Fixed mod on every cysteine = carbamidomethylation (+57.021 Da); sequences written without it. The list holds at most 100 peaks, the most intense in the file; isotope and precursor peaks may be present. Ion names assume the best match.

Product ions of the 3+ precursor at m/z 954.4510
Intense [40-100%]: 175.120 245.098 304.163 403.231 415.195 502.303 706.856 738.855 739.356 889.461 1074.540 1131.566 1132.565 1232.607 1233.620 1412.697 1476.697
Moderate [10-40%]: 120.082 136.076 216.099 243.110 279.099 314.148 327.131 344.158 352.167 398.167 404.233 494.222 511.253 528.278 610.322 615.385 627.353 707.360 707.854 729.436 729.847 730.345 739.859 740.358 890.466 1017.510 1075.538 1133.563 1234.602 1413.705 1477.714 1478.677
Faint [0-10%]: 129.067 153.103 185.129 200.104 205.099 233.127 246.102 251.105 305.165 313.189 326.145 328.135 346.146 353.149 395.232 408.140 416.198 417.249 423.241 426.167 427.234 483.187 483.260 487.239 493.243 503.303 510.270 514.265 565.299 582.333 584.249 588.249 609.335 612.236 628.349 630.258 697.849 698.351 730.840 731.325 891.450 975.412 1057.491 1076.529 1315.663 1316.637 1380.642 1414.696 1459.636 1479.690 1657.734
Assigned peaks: y1 +R 175.120, y2 +E 304.163, y3 +V 403.231, y4 +V 502.303, y5 +L 615.385, y6 +N 729.436, y7 +C 889.461, y8 +Q 1017.510, y9 +G 1074.540, y10 +G 1131.566, y11 +T 1232.607, y13 +PM[Oxidation] 1476.697, y13^2 738.855, y24^2 1380.642, b2 +TN 216.099, b3 +Q 344.158, b4 +A 415.195, b5 +L 528.278, b6 +V 627.353, y13-64 1412.697, y13-64^2 706.856, y13-18^2 729.847, b3-18 326.145, b3-17 327.131, b4-17 398.167, b5-18 510.270, b5-17 511.253, b6-18 609.335, b6-17 610.322, int(AL) 185.129, int(QA) 200.104, int(FG) 205.099, int(NQ) 243.110, int(PM[Oxidation]) 245.098, int(YD-28) 251.105, int(YD) 279.099, int(QAL) 313.189, int(NQA) 314.148, int(PM[Oxidation]T-18) 328.135, int(PM[Oxidation]T) 346.146, int(FGF) 352.167, int(YDE) 408.140, int(LVFG) 417.249, int(FYD) 426.167, int(NQAL) 427.234, int(GFYD) 483.187, int(CNLV) 487.239, int(PM[Oxidation]TGGQ) 588.249, imm. F 120.082, imm. Y 136.076, int(PM[Oxidation]) iso1 246.102, y2 iso1 305.165, y3 iso1 404.233, b4 iso1 416.198, y4 iso1 503.303, y13-64^2 iso1 707.360, y13-18^2 iso1 730.345, y13-18^2 iso2 730.840, y13^2 iso1 739.356, y13^2 iso2 739.859, y13^2 iso3 740.358, y7 iso1 890.466, y9 iso1 1075.538, y10 iso1 1132.565, y10 iso2 1133.563, y11 iso1 1233.620, y13-64 iso1 1413.705, y13-64 iso2 1414.696
Ranking:
- TNQALVFGFYDEPM[Oxidation]TGGQCNLVVER (99%)
Modifications: oxidation on M14
Formula: C124H189N33O41S2

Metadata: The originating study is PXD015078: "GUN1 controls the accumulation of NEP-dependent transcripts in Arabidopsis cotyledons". The sample analysed here came from Arabidopsis thaliana. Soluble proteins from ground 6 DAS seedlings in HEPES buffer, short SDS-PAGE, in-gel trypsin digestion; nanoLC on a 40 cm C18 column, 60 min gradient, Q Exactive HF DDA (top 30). Sample details: strain: Col-0; genotype: wild type; material: seedlings (cotyledons); treatment: none (no lincomycin); time: 6 days after sowing; extract: soluble protein fraction. Proteolysis was carried out with trypsin.